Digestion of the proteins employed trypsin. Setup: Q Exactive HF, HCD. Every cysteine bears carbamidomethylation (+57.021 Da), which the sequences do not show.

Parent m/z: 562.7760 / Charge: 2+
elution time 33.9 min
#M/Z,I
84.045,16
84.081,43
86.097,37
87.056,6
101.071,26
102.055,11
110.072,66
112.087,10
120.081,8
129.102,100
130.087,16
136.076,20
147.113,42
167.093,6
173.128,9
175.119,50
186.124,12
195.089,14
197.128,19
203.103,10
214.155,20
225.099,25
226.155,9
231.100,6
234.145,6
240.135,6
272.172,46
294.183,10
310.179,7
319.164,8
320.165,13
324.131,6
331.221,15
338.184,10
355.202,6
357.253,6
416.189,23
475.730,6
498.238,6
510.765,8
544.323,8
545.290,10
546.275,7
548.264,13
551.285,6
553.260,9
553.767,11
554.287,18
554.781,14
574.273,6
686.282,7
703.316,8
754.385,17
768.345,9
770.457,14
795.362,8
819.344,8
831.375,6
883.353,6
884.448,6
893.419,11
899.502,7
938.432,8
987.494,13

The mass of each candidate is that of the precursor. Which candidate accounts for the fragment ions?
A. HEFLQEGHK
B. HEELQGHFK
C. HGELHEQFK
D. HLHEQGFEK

C: HGELHEQFK.

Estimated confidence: near certain, 99%
Ion assignments: imm(E-H2O) 84.045, imm(K-NH3) 84.081, imm(L/I) 86.097, imm(Q) 101.071, imm(E) 102.055, imm(H) 110.072, imm(F) 120.081, y1-H2O 129.102, y1-NH3 130.087, y1 147.113, a2 167.093, b2 195.089, y2 294.183, b3 324.131, b7^2+ 416.189, a5 546.275, y4 551.285, parent-H2O^2+ 553.767, b5 574.273, b6 703.316, b7 831.375, y8 987.494